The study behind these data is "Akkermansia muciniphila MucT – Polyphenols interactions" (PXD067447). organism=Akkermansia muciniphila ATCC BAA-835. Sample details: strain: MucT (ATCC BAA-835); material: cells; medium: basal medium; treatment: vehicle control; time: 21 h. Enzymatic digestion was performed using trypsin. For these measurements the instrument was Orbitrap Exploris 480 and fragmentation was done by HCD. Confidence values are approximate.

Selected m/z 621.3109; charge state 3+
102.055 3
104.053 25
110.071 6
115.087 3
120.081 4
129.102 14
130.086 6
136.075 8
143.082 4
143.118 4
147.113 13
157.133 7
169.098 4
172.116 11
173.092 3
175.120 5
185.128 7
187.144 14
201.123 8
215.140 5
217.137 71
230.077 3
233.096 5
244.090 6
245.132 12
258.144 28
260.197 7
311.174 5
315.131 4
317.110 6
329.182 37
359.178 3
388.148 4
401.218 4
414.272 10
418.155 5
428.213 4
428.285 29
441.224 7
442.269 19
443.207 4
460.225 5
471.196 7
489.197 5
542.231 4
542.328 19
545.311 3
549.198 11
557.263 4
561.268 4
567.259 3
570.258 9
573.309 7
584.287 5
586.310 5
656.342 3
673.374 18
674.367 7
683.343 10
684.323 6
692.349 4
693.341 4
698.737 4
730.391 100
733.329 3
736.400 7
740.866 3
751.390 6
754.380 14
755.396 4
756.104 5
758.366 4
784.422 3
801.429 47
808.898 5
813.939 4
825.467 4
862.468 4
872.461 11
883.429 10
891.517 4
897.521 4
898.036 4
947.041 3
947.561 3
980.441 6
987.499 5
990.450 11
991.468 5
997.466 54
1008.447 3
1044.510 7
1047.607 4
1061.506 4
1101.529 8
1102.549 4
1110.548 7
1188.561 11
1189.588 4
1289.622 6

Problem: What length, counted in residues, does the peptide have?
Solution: Number of residues: 20.

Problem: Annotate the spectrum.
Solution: y1 147.113; y2 260.197; y4 428.285; y5 542.328; y6 673.374; y7 730.391; y8 801.429; y8²⁺ 401.218; y9 872.461; y10 987.499; y11 1044.510; y12 1101.529; y13 1188.561; y14 1289.622; b3 258.144; b4 329.182; b5 442.269; b6 573.309; b7 674.367; b11 990.450; b12 1061.506; y1-H2O 129.102; y1-NH3 130.086; y16-H2O²⁺ 758.366; b4-H2O 311.174; b7-H2O 656.342; a5 414.272; a6 545.311; int(AA-CO) 115.087; int(AA) 143.082; int(IA-CO) 157.133; int(PA) 169.098; int(IA) 185.128; int(IM-CO) 217.137; int(GGD) 230.077; int(MT) 233.096; int(IM) 245.132; int(GDAA) 315.131; int(SGGD) 317.110; immonium M 104.053

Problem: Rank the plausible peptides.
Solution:
1. SGIAIMTSGGDAAGMNPAIK - 0.99